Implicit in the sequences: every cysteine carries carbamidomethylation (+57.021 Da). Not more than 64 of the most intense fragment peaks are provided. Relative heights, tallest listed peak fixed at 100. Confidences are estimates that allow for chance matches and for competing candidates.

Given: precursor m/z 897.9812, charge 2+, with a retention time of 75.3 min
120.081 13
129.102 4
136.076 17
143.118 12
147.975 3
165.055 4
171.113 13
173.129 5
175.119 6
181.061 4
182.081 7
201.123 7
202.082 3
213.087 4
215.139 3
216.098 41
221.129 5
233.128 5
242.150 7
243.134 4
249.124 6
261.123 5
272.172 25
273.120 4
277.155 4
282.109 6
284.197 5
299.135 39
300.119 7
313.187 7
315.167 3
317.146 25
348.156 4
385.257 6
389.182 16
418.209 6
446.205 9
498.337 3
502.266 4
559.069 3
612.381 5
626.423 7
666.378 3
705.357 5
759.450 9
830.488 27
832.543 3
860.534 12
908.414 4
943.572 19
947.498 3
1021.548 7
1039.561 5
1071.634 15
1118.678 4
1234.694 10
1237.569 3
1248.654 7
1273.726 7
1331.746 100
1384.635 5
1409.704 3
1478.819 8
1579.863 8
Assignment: SQTFPYQIAFNLIPR, very strong, 99%
Chemical formula: C85H127N21O22; Calculated monoisotopic mass: 1793.9465 Da; Mass error: +0.8 ppm; Matched intensity: 71%; Backbone bonds with an ion: 13 of 14; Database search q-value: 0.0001
Marked peaks:
m/z 120.081: immonium F
m/z 136.076: immonium Y
m/z 175.119: y1
m/z 216.098: b2
m/z 221.129: int(TF-CO)
m/z 233.128: int(PY-CO)
m/z 242.150: int(QI)
m/z 249.124: int(TF)
m/z 261.123: int(PY)
m/z 272.172: y2
m/z 299.135: b3-H2O
m/z 300.119: b3-NH3
m/z 313.187: int(QIA)
m/z 317.146: b3
m/z 385.257: y3
m/z 389.182: int(PYQ)
m/z 446.205: b4-H2O
m/z 498.337: y4
m/z 502.266: int(PYQI)
m/z 612.381: y5
m/z 666.378: y11++
m/z 759.450: y6
m/z 830.488: y7
m/z 943.572: y8
m/z 1071.634: y9
m/z 1234.694: y10
m/z 1331.746: y11
m/z 1478.819: y12
m/z 1579.863: y13

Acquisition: The protease here was trypsin. Spectra were acquired by HCD fragmentation; the instrument was Orbitrap Exploris 480.